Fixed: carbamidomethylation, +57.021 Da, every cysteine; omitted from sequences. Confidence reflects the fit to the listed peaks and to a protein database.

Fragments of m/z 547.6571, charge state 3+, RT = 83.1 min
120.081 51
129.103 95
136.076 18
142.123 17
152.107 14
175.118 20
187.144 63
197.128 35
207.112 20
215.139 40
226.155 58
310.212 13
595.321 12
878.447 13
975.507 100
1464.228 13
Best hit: LTILPKPPWFVSSR
Est. probability: 90%
Modified residues: none; Theoretical neutral mass: 1639.9450 Da; Intensity explained: 70%; Backbone bonds with an ion: 5 of 13; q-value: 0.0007; Stretches of unproven order: L1-T2, I3-K6, P8-W9, F10-S13
Interpreted peaks:
120.081 immonium F
175.118 y1+
187.144 a2+
197.128 b2-H2O+
215.139 b2+
226.155 PK internal
310.212 b3-H2O+
595.321 y5+
878.447 y7+
975.507 y8+

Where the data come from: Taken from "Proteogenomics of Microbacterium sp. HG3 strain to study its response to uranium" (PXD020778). The sample originates from Microbacterium sp. Proteolysis was carried out with trypsin. The experiment used Q Exactive HF as its mass spectrometer.